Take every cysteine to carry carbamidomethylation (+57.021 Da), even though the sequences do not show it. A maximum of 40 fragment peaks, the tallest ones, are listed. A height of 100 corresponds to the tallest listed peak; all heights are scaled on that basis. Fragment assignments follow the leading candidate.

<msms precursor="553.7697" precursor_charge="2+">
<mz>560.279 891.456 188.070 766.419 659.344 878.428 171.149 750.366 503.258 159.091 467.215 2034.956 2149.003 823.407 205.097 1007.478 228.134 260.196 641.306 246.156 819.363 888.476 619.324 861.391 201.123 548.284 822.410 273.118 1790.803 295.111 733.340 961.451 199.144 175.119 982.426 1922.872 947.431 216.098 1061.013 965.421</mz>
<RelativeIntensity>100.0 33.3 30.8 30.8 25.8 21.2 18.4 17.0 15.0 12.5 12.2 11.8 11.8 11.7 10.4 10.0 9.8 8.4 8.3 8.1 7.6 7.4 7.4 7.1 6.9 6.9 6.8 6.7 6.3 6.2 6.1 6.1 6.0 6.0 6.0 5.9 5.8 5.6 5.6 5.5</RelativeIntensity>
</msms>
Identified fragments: 175.119 = y1 +R | 548.284 = y4 +MEL | 619.324 = y5 +A | 750.366 = y6 +M | 878.428 = y7 +Q | 1007.478 = y8 +E | 733.340 = y6-NH3 | 861.391 = y7-NH3 | 201.123 = a2
Peptide call: VEQMAMELR - 99%
Chemical formula: C45H79N13O15S2
Theoretical neutral mass: 1105.5260 Da
Precursor error: -1.0 ppm
Matched intensity: 17%
Bond coverage: 6 of 8
Protein match: Bromodomain-containing protein 1 (Brd1, G5E8P1)
Species: Mus musculus
Neutral mass: 1105.525 Da
Residues the ladder does not order: M6-L8

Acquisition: The sample was taken from Mus musculus. Mouse spermatogonial stem cells were differentiated in vitro for 48 h by co-culture with testicular somatic cells, and lysates were used for pull-down with biotinylated histone H3 peptides. Unmodified H3, H3K9me2 and H3S10ph peptide baits (three replicates each) were compared to identify modification-specific binding proteins. The sample: strain: EGFP-SSC cell line; material: spermatogonial stem cell lysate; treatment: H3K9me2 peptide bait; time: 48 h differentiation co-culture; extract: biotin-streptavidin peptide pull-down, on-bead digest. The protease here was trypsin. Tandem mass spectra were obtained on Orbitrap Fusion Lumos. Fragments with a clear isotope pattern were recalculated as singly charged ions.